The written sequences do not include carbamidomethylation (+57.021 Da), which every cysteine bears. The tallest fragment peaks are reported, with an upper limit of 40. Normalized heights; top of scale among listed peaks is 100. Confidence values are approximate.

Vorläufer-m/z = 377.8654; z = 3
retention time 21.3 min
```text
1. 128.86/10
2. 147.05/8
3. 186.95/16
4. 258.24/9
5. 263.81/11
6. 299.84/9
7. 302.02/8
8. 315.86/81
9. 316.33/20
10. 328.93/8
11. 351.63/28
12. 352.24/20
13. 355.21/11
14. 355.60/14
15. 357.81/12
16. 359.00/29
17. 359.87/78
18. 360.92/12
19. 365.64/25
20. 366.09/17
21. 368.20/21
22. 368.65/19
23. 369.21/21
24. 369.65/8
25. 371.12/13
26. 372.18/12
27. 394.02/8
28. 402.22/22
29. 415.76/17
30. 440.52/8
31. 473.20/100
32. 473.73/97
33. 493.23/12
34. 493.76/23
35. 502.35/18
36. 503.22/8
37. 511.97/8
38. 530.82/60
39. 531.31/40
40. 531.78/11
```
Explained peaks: 147.05 = y1 | 402.22 = y4 | 351.63 = y6++ | 415.76 = y7++ | 473.20 = y8++ | 315.86 = y8+++ | 530.82 = y9++ | 186.95 = b2 | 302.02 = b3 | 365.64 = b6++ | 394.02 = b7++ | 493.23 = b9++
Candidate sequences:
- ADDKYHGVVK, 0.99
PTMs: none; Error: +2.1 ppm; Backbone bonds with an ion: 7 of 9; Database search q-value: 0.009; Neutral mass: 1130.574 Da

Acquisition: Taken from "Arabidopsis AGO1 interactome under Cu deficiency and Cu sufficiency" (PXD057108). Origin (species): Arabidopsis thaliana. The study searches for proteins interacting with ARGONAUTE 1 (AGO1) in Arabidopsis seedlings grown under copper deficiency or copper sufficiency. Twin-Strep-tagged AGO1 complexes from independent transgenic lines were affinity purified and identified by tandem MS, with a TST-GFP line as a control for nonspecific binding. Sample details: strain: Col-0; material: seedlings; time: 12 days growth; extract: Strep-Tactin affinity purification of TST-AGO1 complexes. The peptides result from digestion with trypsin. MS2 spectra: CID, acquired on Orbitrap Fusion. The fragment scans are low resolution (about ±0.5 m/z).